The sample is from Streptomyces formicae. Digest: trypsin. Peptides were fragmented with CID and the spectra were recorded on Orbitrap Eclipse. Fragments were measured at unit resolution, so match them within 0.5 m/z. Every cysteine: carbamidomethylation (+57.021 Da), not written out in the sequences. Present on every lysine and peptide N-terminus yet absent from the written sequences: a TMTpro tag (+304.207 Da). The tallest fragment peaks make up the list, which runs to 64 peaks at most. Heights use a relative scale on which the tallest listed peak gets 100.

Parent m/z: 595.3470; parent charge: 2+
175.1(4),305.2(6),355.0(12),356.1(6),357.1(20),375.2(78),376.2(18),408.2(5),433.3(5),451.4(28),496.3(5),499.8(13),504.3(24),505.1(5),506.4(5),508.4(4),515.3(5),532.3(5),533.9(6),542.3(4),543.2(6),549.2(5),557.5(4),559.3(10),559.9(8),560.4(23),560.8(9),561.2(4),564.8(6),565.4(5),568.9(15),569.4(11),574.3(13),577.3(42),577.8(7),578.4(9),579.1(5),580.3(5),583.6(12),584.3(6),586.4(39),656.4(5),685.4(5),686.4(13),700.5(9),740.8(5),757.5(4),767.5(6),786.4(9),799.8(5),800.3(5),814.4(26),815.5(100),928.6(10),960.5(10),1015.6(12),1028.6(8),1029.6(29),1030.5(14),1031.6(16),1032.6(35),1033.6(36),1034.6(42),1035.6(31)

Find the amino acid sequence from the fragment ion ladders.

The precursor is at m/z 595.3470, its charge is 2+, and its neutral mass is 1188.679 Da.

Here is the y series, read from the C-terminus and starting from water plus a proton (19.018):
y1 175.1: +156.1 = R
y3 375.2: +200.1 = maybe A + E, or L/I + S, or T + V; order not shown
y? 686.4: +311.2 = a stretch of undetermined residues
y? 757.5: +71.1 = A
y? 814.4: +56.9 = G
Whole peptide (MH+) minus the last y ion: 375.3 = A with the terminal +304.21

The b series is read from the N-terminus and starts from a proton (1.007):
b1 376.2: +375.2 = A with the terminal +304.21
b2 433.3: +57.1 = G
b3 504.3: +71.0 = A
b5 700.5: +196.2 = maybe P + V; order not shown
b6 815.5: +115.0 = D
b7 928.6: +113.1 = L/I
b8 1015.6: +87.0 = S
Gap from the last b ion to MH+ - H2O: 156.1 = R

Putting the steps together: AGA[196.2]DLSR. This is not a full sequence. L stands for leucine or isoleucine, which have the same mass.

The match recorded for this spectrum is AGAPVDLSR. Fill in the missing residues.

196.2: PV, 196.121 by calculation
The peptide's calculated mass is 1188.679 Da.

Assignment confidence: 99%
Annotated peaks:
| m/z | ion |
|---|---|
| 815.5 | b6 |
| 375.2 | y3 |
| 586.4 | precursor-H2O²⁺ |
| 814.4 | y8 |
| 504.3 | b3 |
| 376.2 | b1 |
| 686.4 | y6 |
| 1015.6 | b8 |
| 928.6 | b7 |
| 700.5 | b5 |
| 584.3 | b4-NH3 |
| 433.3 | b2 |
| 505.1 | b3+i |
| 175.1 | y1 |
| 757.5 | y7 |